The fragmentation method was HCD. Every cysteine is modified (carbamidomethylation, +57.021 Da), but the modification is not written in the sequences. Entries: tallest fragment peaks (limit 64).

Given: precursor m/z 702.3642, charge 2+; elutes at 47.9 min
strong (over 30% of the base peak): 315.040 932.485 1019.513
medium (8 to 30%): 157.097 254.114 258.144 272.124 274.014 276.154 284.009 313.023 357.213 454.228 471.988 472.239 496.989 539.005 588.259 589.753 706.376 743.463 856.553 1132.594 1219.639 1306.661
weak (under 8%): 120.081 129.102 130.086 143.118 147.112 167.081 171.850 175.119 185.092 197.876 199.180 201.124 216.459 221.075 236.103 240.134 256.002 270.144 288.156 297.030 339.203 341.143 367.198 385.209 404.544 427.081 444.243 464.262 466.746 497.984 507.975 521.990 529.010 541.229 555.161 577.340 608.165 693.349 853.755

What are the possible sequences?
PSSLSPEELAFAR (99%)

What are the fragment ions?
* 120.08 = immonium F
* 157.10 = a2
* 167.08 = b2-H2O
* 175.12 = y1
* 185.09 = b2
* 201.12 = int(SL)
* 254.11 = b3-H2O
* 270.14 = int(SSL-H2O)
* 272.12 = b3
* 288.16 = int(SSL)
* 357.21 = a4
* 367.20 = b4-H2O
* 385.21 = b4
* 444.24 = a5
* 454.23 = b5-H2O
* 464.26 = y4
* 466.75 = y8++
* 472.24 = b5
* 577.34 = y5
* 693.35 = precursor-H2O++
* 932.49 = y8
* 1019.51 = y9
* 1132.59 = y10
* 1219.64 = y11
* 1306.66 = y12

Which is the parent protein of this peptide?
DNA replication complex GINS protein SLD5 (GINS4, Q9BRT9), residues 119 to 131.

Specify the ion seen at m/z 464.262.
m/z 464.262, ion y4, the last 4 residues (AFAR), charge 1+.

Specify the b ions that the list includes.
b2, b3, b4 and b5.

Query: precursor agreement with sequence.
Calculated m/z: 702.3619; error: +3.3 ppm.